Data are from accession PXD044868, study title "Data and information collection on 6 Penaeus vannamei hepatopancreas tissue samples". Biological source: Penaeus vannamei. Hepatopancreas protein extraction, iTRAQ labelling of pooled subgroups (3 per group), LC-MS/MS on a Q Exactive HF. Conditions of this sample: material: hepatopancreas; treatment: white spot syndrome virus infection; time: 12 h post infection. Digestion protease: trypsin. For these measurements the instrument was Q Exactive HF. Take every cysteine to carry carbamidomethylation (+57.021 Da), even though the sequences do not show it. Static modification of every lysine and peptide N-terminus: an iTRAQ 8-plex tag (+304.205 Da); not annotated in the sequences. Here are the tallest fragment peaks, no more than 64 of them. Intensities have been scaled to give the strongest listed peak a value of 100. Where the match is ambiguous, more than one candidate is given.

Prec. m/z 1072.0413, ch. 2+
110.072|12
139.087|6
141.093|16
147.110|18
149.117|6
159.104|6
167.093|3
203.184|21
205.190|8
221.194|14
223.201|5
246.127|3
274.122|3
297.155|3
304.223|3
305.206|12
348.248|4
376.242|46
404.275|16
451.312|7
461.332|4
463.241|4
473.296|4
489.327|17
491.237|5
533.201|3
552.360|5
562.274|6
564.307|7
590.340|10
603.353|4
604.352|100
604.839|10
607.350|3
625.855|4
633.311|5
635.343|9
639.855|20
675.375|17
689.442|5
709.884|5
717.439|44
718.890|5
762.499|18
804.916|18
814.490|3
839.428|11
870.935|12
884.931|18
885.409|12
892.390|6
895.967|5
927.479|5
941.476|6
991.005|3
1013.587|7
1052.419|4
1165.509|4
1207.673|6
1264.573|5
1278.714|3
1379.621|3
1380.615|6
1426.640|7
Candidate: AIDIPAQGHAASGDCIVSG
Chance of being right: 0.99
Formula: C83[13C]7H147N26[15N]O31S | Calculated mass: 2142.0682 Da | Backbone bonds with an ion: 14 of 18 | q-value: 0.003 | Precursor neutral mass: 2142.068 Da | Peptide ends: one end was not made by the enzyme | Order taken from the database: A6-Q7, G8-H9, G13-D14, S18-G19
Identified fragments:
110.072: immonium H
246.127: internal CI-CO
274.122: internal CI
297.155: internal PAQ
348.248: a1
376.242: b1
461.332: a2
489.327: b2
491.237: internal PAQGH
562.274: internal PAQGHA
604.352: b3
639.855: b10^2+
675.375: b11^2+
709.884: b12-H2O^2+
717.439: b4
718.890: b12^2+
804.916: b14^2+
814.490: b5
884.931: b15^2+
941.476: b16^2+
991.005: b17^2+
1013.587: b7
1207.673: b9
1278.714: b10
1426.640: y15